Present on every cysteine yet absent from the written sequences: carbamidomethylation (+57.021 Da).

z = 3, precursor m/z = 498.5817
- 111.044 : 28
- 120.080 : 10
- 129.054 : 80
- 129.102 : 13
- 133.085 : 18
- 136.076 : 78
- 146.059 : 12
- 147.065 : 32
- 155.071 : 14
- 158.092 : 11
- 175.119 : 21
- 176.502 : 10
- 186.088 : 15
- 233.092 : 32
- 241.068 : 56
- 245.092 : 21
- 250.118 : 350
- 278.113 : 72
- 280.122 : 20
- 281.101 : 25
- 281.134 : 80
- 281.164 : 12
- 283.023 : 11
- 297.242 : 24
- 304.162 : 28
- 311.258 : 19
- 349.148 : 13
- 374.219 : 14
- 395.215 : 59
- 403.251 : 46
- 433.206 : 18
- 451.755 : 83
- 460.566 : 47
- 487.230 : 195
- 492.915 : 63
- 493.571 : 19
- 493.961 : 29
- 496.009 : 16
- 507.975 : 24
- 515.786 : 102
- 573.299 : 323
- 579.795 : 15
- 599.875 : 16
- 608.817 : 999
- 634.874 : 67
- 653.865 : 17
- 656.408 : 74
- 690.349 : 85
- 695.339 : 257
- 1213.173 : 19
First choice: NYADQISRLEER (high)
PTMs: none
Mass error: -2.5 ppm
Explained intensity: 62%
Stretches of unproven order: S7-L9
Explained peaks:
- 136.076: immonium Y
- 158.092: y1-17
- 175.119: y1
- 250.118: a2
- 278.113: b2
- 304.162: y2
- 349.148: b3
- 395.215: y6^2
- 433.206: y3
- 451.755: y7^2
- 460.566: y11^3
- 515.786: y8^2
- 573.299: y9^2
- 608.817: y10^2
- 690.349: y11^2

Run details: The sample comes from Homo sapiens. The sample was digested using trypsin. Acquired with HCD fragmentation.